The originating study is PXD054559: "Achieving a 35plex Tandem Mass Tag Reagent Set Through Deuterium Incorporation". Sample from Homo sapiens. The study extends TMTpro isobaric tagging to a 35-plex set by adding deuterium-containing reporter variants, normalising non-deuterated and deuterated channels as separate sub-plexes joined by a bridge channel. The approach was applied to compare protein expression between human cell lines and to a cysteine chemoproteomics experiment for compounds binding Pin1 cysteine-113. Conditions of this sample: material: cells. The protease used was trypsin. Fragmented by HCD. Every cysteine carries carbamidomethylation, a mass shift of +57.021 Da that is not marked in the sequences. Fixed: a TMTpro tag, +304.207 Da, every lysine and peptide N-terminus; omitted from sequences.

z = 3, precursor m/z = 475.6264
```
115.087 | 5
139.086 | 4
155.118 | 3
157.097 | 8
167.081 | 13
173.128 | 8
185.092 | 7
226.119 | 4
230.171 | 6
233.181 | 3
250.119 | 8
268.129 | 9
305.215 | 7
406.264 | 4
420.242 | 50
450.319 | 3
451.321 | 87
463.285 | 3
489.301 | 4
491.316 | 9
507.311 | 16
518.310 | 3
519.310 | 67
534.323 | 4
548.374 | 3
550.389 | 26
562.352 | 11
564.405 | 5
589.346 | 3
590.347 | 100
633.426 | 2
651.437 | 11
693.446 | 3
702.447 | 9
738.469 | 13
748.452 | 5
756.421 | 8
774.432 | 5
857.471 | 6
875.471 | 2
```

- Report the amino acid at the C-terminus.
  Lysine (K)

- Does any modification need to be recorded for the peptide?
  Negative.

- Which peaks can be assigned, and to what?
  451.321 is y1 +K; 550.389 is y2 +V; 651.437 is y3 +T; 738.469 is y4 +S; 420.242 is b1 +D; 519.310 is b2 +V; 590.347 is b3 +A; 774.432 is b5 +PS; 633.426 is y3-H2O; 756.421 is b5-H2O; 857.471 is b6-H2O; 491.316 is a2; 562.352 is a3; 157.097 is internal PS-CO; 167.081 is internal PS-H2O; 185.092 is internal PS; 305.215 is cleaved tag

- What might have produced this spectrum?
  DVAPSTVK
Probability correct: 0.99

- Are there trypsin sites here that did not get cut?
  Missed sites: 0.

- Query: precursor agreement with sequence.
  Theoretical m/z 475.6250; mass error +2.9 ppm.

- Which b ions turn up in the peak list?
  b1, b2, b3 and b5.

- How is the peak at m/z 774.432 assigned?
  m/z 774.432: b5, the first 5 residues (DVAPS), charge 1+.